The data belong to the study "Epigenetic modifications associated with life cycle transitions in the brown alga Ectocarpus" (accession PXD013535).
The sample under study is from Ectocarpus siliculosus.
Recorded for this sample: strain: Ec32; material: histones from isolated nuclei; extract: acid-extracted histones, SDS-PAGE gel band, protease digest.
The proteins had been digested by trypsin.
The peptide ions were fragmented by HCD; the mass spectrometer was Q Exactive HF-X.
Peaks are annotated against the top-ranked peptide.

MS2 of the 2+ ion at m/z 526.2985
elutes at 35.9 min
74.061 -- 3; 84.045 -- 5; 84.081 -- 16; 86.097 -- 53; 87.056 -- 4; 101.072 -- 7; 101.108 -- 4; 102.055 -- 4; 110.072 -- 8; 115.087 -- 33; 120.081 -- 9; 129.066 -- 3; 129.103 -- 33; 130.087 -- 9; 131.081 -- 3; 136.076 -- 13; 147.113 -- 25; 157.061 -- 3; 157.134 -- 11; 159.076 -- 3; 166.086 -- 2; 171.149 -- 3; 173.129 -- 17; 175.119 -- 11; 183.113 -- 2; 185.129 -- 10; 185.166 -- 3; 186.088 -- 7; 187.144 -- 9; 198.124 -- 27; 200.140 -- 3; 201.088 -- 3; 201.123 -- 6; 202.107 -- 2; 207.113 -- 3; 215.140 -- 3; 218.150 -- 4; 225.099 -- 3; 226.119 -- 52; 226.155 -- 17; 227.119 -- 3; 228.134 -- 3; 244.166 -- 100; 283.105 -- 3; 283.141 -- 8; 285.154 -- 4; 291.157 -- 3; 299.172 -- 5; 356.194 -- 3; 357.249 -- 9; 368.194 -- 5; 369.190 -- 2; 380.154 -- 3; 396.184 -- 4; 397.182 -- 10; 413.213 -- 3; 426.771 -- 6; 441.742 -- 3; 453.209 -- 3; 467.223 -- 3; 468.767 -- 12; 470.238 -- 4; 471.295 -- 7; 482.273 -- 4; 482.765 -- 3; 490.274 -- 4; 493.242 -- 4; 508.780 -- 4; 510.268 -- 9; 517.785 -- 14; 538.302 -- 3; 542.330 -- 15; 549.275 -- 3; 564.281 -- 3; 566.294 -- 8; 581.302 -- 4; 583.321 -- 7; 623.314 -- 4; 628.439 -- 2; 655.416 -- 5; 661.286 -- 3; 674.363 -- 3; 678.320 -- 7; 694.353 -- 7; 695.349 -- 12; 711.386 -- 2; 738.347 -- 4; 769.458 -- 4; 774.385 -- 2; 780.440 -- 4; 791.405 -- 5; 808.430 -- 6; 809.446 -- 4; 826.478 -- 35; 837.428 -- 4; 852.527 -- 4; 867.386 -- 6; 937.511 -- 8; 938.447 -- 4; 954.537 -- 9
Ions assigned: 147.113 = y1, 244.166 = y2, 357.249 = y3, 471.295 = y4, 542.330 = y5, 655.416 = y6, 769.458 = y7, 826.478 = y8, 954.537 = y9, 226.119 = b2, 283.141 = b3, 397.182 = b4, 510.268 = b5, 581.302 = b6, 695.349 = b7, 808.430 = b8, 129.103 = y1-H2O, 130.087 = y1-NH3, 226.155 = y2-H2O, 809.446 = y8-NH3, 937.511 = y9-NH3, 380.154 = b4-NH3, 493.242 = b5-NH3, 564.281 = b6-NH3, 678.320 = b7-NH3, 791.405 = b8-NH3, 198.124 = a2, 369.190 = a4, 482.273 = a5, 780.440 = a8, 517.785 = precursor-NH3++, 157.134 = internal-IA-CO, 185.129 = internal-IA, 186.088 = internal-QG, 200.140 = internal-NI-CO, 228.134 = internal-NI, 285.154 = internal-GNI, 299.172 = internal-NIA, 356.194 = internal-GNIA, 413.213 = internal-QGNI, 84.045 = imm. Q-NH3, 84.081 = imm. K-NH3, 86.097 = imm. L/I, 87.056 = imm. N, 101.072 = imm. Q, 101.108 = imm. K
Leading candidate: PQGNIANLPK, 99%
Elemental formula: C46H78N14O14; Calculated mass: 1050.5822 Da; Precursor error: +0.2 ppm; Backbone bonds with an ion: 9 of 9; Protein match: Uncharacterized protein (Esi_0012_0107, D8LDI8); Residues: 285-294; Protein's organism: Ectocarpus siliculosus; Measured neutral mass: 1050.582 Da; Specificity: one end was not made by the enzyme